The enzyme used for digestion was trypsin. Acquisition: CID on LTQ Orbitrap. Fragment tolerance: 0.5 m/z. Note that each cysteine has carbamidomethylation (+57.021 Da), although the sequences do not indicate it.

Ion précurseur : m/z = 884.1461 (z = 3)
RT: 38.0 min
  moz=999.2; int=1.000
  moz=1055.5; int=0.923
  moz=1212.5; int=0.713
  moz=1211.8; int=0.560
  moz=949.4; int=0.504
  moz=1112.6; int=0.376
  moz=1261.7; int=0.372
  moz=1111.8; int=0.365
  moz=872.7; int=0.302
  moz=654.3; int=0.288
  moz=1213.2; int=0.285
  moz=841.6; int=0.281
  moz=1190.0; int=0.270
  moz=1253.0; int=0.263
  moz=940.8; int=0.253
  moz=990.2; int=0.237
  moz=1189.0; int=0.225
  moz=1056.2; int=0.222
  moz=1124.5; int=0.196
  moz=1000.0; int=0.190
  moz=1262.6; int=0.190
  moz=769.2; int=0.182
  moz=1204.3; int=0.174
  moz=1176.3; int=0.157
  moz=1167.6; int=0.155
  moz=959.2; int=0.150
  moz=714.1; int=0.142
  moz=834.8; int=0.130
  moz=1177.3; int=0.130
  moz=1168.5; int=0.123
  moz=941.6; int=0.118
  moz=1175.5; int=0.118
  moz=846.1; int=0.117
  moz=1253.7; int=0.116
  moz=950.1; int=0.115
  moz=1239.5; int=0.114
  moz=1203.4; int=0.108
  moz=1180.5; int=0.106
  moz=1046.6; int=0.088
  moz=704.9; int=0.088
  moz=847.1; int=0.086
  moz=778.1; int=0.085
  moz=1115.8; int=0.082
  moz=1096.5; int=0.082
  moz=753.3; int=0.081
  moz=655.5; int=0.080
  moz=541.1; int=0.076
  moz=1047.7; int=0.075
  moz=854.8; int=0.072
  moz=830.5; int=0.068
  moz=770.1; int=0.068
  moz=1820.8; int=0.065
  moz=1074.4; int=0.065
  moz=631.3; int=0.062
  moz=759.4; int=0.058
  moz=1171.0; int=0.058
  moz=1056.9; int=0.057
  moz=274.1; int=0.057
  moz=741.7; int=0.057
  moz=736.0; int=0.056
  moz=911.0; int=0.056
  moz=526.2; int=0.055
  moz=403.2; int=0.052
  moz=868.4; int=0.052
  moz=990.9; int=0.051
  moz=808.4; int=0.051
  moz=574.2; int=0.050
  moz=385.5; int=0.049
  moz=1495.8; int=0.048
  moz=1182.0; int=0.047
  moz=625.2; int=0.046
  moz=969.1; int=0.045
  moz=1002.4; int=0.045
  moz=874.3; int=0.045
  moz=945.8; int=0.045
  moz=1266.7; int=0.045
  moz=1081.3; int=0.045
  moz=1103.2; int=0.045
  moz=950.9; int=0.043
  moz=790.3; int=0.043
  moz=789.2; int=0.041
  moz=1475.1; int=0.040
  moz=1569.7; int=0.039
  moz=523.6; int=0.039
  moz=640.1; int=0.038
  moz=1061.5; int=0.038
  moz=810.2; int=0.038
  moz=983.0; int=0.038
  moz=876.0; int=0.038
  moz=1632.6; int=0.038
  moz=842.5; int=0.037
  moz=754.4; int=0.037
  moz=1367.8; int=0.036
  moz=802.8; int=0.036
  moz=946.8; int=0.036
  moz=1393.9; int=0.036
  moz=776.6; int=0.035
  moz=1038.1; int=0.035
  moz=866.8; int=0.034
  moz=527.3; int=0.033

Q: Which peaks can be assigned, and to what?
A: 274.1 is y2, 403.2 is y3, 631.3 is y5, 759.4 is y6, 830.5 is y7, 1074.4 is y9, 1175.5 is y10, 714.1 is y12++, 778.1 is y13++, 834.8 is y14++, 949.4 is y16++, 999.2 is y17++, 1055.5 is y18++, 1111.8 is y19++, 1212.5 is y21++, 1261.7 is y22++, 841.6 is y22+++, 654.3 is b6, 753.3 is b7, 1096.5 is b10, 789.2 is b14++, 1820.8 is b16, 911.0 is b16++, 1124.5 is b20++, 1189.0 is b21++, 704.9 is y12-H2O++, 990.2 is y17-H2O++, 1046.6 is y18-H2O++, 1167.6 is y20-H2O++, 1203.4 is y21-H2O++, 1115.8 is b20-H2O++, 1180.5 is b21-H2O++ or b21-NH3++, 655.5 is b6 iso1, 754.4 is b7 iso1

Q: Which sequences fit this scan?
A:
- KVAELIVETIQNHTDEAKLDEVR | 0.99

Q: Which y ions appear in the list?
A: y2, y3, y5, y6, y7, y9, y10, y12, y13, y14, y16, y17, y18, y19, y21 and y22.

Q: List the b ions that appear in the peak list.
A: b6, b7, b10, b14, b16, b20 and b21.

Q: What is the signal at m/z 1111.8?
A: Assignment for m/z 1111.8: y19++, i.e. the last 19 residues (LIVETIQNHTDEAKLDEVR), charge 2+.